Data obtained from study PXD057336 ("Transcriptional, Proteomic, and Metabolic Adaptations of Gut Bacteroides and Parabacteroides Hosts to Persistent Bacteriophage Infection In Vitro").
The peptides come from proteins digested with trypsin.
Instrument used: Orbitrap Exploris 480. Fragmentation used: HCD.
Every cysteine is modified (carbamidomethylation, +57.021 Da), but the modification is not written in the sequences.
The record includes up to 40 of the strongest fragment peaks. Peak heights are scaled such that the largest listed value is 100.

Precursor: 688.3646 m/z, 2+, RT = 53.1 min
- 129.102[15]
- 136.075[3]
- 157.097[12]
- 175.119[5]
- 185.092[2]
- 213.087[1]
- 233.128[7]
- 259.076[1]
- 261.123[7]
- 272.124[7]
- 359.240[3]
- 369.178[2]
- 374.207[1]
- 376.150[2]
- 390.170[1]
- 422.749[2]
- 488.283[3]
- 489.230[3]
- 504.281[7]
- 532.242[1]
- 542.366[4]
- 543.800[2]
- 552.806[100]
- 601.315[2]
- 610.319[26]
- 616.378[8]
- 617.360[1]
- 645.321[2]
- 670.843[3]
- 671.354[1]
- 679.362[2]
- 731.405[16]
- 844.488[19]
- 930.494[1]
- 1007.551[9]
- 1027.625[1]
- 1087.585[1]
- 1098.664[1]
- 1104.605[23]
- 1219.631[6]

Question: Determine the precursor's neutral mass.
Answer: The neutral mass is 1374.715 Da, from (m/z − 1.00728) × 2.

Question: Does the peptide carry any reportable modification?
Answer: Modifications to report: none.

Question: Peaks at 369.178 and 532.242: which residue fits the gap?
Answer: The gap amounts to 163.064; the matching residue is tyrosine (Y) at residue mass 163.063.

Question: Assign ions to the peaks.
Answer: y1 +R 175.12, y3 +AL 359.24, y4 +E 488.28, y5 +K 616.38, y6 +D 731.41, y7 +L 844.49, y7++ 422.75, y8 +Y 1007.55, y8++ 504.28, y9 +P 1104.61, y9++ 552.81, y10 +D 1219.63, y10++ 610.32, b2 +GV 157.10, b3 +D 272.12, b4 +P 369.18, b5 +Y 532.24, b6 +L 645.32, y9-NH3 1087.59, y9-H2O++ 543.80, a2 129.10, precursor-H2O++ 679.36, int DP-CO 185.09, int DP 213.09, int PY-CO 233.13, int PY 261.12, int PYL 374.21, int DPY 376.15, Y immonium 136.08

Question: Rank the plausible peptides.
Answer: GVDPYLDKEALR (prob. 0.98)

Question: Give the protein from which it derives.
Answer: TonB-like protein (BT_1056, Q8A8W1, Bacteroides thetaiotaomicron), residues 226 to 237 (other genes whose proteins hold it: 9).

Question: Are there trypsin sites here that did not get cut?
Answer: 1, namely after K8.

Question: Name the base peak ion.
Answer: That peak, m/z 552.806, is y9++: the last 9 residues (PYLDKEALR), charge 2+.